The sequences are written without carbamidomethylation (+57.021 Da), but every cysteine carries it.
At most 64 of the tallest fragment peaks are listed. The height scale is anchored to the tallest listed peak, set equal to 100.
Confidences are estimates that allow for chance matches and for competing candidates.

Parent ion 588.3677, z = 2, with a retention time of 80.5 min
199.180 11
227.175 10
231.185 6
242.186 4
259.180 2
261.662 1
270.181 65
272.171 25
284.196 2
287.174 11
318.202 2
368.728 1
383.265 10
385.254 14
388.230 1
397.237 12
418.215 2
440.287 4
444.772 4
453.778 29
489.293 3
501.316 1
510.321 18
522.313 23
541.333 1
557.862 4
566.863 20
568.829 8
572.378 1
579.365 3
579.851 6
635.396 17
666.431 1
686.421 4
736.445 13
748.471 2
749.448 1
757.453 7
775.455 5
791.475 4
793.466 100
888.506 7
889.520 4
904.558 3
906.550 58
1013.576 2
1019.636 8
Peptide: [+43.0058]-LLLGTLHLPR - 0.99
Modified residues: carbamylation on the N-terminus; Elemental formula: C54H94N16O13; Theoretical neutral mass: 1174.7186 Da; Error: +1.9 ppm; Matched intensity: 85%; Cleavages seen: 8 of 9; Protein: Negative elongation factor A (NELFA, Q9H3P2); Protein positions: 56-65; Precursor neutral mass: 1174.721 Da; Residues whose order the peaks leave open: P9-R10
Interpreted peaks:
199.180 11 int LL-CO
227.175 10 int LL
231.185 6 ?
242.186 4 a2+
259.180 2 ?
261.662 1 ?
270.181 65 b2+
272.171 25 y2+
284.196 2 int LLG
287.174 11 ?
318.202 2 y5++
368.728 1 y6++
383.265 10 b3+
385.254 14 y3+
388.230 1 y7-H2O++
397.237 12 y7++
418.215 2 ?
440.287 4 b4+
444.772 4 y8-H2O++
453.778 29 y8++
489.293 3 ?
501.316 1 ?
510.321 18 y9++
522.313 23 y4+
541.333 1 b5+
557.862 4 ?
566.863 20 ?
568.829 8 ?
572.378 1 ?
579.365 3 p-H2O++
579.851 6 p-NH3++
635.396 17 y5+
666.431 1 ?
686.421 4 ?
736.445 13 y6+
748.471 2 ?
749.448 1 ?
757.453 7 ?
775.455 5 y7-H2O+
791.475 4 b7+
793.466 100 y7+
888.506 7 ?
889.520 4 y8-NH3+
904.558 3 b8+
906.550 58 y8+
1013.576 2 ?
1019.636 8 y9+

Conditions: The sample was sourced from Homo sapiens. The sample: strain: BT-474; material: cultured breast cancer cells; extract: full proteome, hydrophilic strong anion exchange fractionation; fraction: 2. Digestion protease: trypsin. These are HCD spectra.